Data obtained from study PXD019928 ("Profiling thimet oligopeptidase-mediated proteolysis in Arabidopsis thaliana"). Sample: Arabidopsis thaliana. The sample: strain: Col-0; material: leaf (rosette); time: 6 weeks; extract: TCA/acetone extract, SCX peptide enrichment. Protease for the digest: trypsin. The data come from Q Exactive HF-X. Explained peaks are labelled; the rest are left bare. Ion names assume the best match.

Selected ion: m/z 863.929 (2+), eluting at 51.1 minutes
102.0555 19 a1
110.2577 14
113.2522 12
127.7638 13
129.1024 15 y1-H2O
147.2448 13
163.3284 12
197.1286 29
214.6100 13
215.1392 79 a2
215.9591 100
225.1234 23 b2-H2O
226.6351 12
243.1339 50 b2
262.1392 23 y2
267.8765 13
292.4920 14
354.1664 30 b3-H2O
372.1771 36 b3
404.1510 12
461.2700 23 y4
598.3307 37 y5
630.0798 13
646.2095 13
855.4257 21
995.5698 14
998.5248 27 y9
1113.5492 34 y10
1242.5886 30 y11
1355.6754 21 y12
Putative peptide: EIELEDGETIHAKDK
Reliability: 0.99
Formula: C73H119N19O29; Bond coverage: 8 of 14; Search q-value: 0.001; Precursor neutral mass: 1725.843 Da; Order not fixed by the main ion series: E1-I2, G7-I10, A12-K13, D14-K15